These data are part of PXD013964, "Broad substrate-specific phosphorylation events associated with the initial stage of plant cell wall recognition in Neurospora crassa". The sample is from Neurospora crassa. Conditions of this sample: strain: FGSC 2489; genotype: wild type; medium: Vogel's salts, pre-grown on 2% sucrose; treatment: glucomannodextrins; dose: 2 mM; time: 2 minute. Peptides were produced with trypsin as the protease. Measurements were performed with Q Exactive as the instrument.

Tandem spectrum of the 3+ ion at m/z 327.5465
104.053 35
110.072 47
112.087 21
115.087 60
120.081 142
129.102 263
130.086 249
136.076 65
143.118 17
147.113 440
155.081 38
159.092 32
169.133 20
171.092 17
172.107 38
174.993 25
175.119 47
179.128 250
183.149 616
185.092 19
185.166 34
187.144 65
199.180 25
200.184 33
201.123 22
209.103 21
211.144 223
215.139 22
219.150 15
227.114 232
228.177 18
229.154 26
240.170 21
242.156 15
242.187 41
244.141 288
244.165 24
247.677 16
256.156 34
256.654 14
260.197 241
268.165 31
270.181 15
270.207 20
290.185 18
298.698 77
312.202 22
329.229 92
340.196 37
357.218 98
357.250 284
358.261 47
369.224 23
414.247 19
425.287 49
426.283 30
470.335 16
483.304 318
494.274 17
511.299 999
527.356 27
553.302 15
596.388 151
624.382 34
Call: SRLPGLPIK (confident, 99%)
Theoretical neutral mass: 979.6179 Da; Precursor mass error: -0.2 ppm; Bond coverage: 6 of 8; Source protein: ATP-dependent RNA helicase cyt-19, mitochondrial (cyt-19, Q1K8F7); Precursor neutral mass: 979.618 Da
Fragment ions:
104.053 35 ?
110.072 47 ?
112.087 21 immonium R-17
115.087 60 ?
120.081 142 ?
129.102 263 y1-18
130.086 249 y1-17
136.076 65 ?
143.118 17 ?
147.113 440 y1
155.081 38 internal-PG
159.092 32 ?
169.133 20 ?
171.092 17 ?
172.107 38 ?
174.993 25 ?
175.119 47 ?
179.128 250 y3^2
183.149 616 internal-LP-28
185.092 19 ?
185.166 34 ?
187.144 65 ?
199.180 25 ?
200.184 33 ?
201.123 22 ?
209.103 21 ?
211.144 223 internal-LP
215.139 22 ?
219.150 15 ?
227.114 232 b2-17
228.177 18 ?
229.154 26 ?
240.170 21 ?
242.156 15 ?
242.187 41 y2-18
244.141 288 b2
244.165 24 ?
247.677 16 ?
256.156 34 b5^2
256.654 14 ?
260.197 241 y2
268.165 31 internal-LPG
270.181 15 ?
270.207 20 ?
290.185 18 ?
298.698 77 ?
312.202 22 ?
329.229 92 a3
340.196 37 b3-17
357.218 98 ?
357.250 284 y3
358.261 47 ?
369.224 23 ?
414.247 19 ?
425.287 49 ?
426.283 30 ?
470.335 16 y4
483.304 318 a5
494.274 17 b5-17
511.299 999 b5
527.356 27 y5
553.302 15 ?
596.388 151 a6
624.382 34 b6